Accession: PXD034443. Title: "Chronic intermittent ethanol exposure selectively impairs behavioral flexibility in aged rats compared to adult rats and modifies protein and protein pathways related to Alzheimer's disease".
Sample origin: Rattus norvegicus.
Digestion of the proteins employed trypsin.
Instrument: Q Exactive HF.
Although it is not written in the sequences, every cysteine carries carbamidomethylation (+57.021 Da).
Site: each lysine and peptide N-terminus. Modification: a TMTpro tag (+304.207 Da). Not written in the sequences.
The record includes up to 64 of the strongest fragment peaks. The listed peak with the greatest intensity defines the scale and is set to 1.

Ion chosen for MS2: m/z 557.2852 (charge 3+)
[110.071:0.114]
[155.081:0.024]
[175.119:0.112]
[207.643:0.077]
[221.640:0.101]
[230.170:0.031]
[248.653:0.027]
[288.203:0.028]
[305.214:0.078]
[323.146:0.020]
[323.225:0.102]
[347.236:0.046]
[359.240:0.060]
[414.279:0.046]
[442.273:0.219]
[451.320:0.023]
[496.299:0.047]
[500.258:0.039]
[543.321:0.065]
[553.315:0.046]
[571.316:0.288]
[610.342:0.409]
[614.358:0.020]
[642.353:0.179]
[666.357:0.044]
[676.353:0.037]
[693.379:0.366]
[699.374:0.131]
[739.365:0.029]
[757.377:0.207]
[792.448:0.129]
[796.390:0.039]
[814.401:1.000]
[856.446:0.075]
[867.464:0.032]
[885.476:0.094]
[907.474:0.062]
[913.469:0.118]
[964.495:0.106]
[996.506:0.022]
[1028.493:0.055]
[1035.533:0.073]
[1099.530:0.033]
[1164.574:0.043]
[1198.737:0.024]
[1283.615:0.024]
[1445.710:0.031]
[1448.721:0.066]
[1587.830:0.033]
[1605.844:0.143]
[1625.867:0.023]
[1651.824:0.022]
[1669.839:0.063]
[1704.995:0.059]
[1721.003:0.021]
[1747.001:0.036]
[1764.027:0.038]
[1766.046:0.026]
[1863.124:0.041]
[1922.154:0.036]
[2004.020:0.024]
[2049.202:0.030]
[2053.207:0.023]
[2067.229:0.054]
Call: HEAGDVM[+15.9949]GGHAIR (0.99)
Calculated monoisotopic mass: 1668.8327 Da | Share of listed intensity explained: 79% | Bonds covered: 12 of 12 | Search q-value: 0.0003 | Source protein: Cathepsin B (Ctsb, P00787) | Order not shown by the fragments: none
Peaks accounted for:
m/z 110.071: immonium H
m/z 175.119: y1
m/z 221.640: b1²⁺
m/z 248.653: y4²⁺
m/z 288.203: y2
m/z 305.214: intact tag
m/z 323.146: internal GGHA
m/z 359.240: y3
m/z 414.279: a1
m/z 442.273: b1
m/z 496.299: y4
m/z 543.321: a2
m/z 553.315: y5
m/z 571.316: b2
m/z 610.342: y6
m/z 614.358: a3
m/z 642.353: b3
m/z 693.379: y7-CH4SO
m/z 699.374: b4
m/z 739.365: b12-H2O²⁺
m/z 757.377: y7
m/z 792.448: y8-CH4SO
m/z 796.390: b5-H2O
m/z 814.401: b5
m/z 856.446: y8
m/z 885.476: a6
m/z 907.474: y9-CH4SO
m/z 913.469: b6
m/z 964.495: y10-CH4SO
m/z 996.506: b7-CH4SO
m/z 1028.493: y10
m/z 1035.533: y11-CH4SO
m/z 1099.530: y11
m/z 1164.574: y12-CH4SO
m/z 1669.839: prec